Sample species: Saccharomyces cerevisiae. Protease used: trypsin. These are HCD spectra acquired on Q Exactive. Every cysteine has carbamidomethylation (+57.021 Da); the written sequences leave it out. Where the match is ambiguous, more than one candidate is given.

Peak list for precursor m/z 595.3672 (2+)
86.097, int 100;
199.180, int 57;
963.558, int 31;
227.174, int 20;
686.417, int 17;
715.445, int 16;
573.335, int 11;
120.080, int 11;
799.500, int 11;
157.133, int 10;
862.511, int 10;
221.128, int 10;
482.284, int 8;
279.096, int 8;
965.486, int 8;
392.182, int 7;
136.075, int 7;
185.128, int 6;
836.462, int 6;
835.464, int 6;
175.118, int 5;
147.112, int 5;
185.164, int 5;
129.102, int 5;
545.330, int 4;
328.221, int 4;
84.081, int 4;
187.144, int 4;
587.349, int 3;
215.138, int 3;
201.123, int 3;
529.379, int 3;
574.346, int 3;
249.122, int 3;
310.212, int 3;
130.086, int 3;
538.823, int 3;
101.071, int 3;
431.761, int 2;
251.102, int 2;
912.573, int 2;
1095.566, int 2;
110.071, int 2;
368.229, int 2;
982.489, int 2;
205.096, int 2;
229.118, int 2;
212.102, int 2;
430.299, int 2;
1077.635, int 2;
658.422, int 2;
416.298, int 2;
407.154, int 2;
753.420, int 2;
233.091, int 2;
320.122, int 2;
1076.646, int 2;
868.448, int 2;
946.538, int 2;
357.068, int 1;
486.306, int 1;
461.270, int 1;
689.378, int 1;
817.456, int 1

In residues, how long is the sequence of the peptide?
Number of residues: 10.

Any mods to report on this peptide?
No, none.

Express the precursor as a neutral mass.
It is 1188.720 Da, since (m/z − 1.00728) × 2 gives that value.

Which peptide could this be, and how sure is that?
IITFGELLRK
How sure: 0.99

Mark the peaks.
imm. K-NH3 = 84.08, imm. L/I = 86.10, imm. F = 120.08, y1-H2O = 129.10, y1-NH3 = 130.09, y1 = 147.11, internal-IT-CO = 187.14, a2 = 199.18, internal-FG = 205.10, internal-IT = 215.14, internal-TF-CO = 221.13, b2 = 227.17, internal-TF = 249.12, b3-H2O = 310.21, b3 = 328.22, y3 = 416.30, y7++ = 431.76, y8++ = 482.28, y4 = 529.38, y9++ = 538.82, y5 = 658.42, y6 = 715.45, y7 = 862.51, y8-NH3 = 946.54, y8 = 963.56, y9 = 1076.65
Further peaks fit a co-eluting peptide: YDIIISTPLR [z=2] - y1 = 175.12, b2 = 279.10, b3 = 392.18, y5 = 573.34, y6 = 686.42, y7 = 799.50